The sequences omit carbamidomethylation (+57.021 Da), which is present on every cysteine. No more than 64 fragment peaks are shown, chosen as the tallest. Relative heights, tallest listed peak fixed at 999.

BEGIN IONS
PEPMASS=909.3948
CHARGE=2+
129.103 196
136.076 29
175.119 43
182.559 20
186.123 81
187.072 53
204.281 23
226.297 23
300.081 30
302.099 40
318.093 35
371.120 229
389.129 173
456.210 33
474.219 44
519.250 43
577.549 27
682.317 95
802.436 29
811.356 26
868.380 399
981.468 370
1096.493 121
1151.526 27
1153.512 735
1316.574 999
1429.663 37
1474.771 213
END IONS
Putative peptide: ADDSIYGDIGEYSAGER - 99%
Mods: none
Calculated monoisotopic mass: 1816.7752 Da
Intensity explained: 83%
Bonds covered: 12 of 16
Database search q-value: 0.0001
Protein: Protein Red (LOC113494333, A0A7E5VJI1)
Position in protein: 313-329
Organism: Trichoplusia ni
Precursor neutral mass: 1816.775 Da
Order not shown by the fragments: A1-D2, S13-E16
Ions assigned:
1316.574  y12
1153.512  y11
868.380  y8
981.468  y9
371.120  b4-H2O
389.129  b4
1096.493  y10
682.317  y6
187.072  b2
175.119  y1
519.250  y5
302.099  b3
1429.663  y13
318.093  DDS internal
300.081  DDS-H2O internal
136.076  Y immonium
811.356  y7

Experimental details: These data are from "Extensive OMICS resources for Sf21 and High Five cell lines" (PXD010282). The study covers Spodoptera frugiperda and Trichoplusia ni. The sample: strain: High Five; material: cells; extract: tryptic peptides, high pH reversed-phase prefractionated; method: MaxQuant Andromeda peak list, HCD FTMS. For digestion, trypsin was used. Peaks come from MaxQuant's processed lists, in which most multiply charged fragments are given as 1+.